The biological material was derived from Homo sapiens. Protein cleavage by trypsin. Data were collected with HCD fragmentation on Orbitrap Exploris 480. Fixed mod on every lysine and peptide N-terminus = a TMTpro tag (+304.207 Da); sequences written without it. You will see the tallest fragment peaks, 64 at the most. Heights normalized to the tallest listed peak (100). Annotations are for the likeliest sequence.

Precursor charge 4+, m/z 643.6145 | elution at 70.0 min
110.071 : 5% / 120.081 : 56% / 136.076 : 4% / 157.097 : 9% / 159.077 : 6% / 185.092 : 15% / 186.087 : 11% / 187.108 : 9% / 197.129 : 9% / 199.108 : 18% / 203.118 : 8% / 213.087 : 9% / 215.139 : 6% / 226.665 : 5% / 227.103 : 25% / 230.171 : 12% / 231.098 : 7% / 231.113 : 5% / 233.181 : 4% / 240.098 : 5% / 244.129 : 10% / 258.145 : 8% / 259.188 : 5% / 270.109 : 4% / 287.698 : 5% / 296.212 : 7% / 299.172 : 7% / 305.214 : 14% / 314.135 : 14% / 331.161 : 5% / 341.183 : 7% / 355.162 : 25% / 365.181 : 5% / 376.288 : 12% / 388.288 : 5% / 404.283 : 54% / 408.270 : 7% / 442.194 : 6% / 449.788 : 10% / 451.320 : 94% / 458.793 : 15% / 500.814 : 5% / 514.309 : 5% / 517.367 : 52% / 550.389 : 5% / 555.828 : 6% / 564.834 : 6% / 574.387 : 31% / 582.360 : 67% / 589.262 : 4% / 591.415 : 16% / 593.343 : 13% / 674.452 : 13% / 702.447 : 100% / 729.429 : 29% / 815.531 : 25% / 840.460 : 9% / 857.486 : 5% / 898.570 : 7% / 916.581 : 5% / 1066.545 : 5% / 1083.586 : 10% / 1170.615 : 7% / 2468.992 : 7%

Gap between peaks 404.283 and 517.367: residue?
Between the peaks lies a gap of 113.084, matching leucine or isoleucine (L/I), for which the residue mass is 113.084.

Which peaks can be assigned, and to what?
y1 +K	451.32
y2 +M	582.36
y3 +F	729.43
y4 +Q	857.49
y6 +PE	1083.59
y7 +S	1170.62
b1 +V	404.28
b2 +L	517.37
b3 +G	574.39
b4 +Q	702.45
b5 +L	815.53
b6 +T	916.58
y4-NH3	840.46
b6-H2O	898.57
a1	376.29
a4	674.45
internal GV	157.10
internal TG	159.08
internal SP	185.09
internal GQ	186.09
internal VS	187.11
internal LT-H2O	197.13
internal PE-CO	199.11
internal TE-H2O	213.09
internal LT	215.14
internal PE	227.10
internal TE	231.10
internal TGV	258.15
internal LGQ	299.17
internal SPE	314.14
internal PEQ	355.16
internal SPEQ	442.19
imm(F)	120.08
cleaved tag	305.21

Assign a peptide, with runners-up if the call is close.
#1 VLGQLTETGVVSPEQFMK (almost certain, 99%)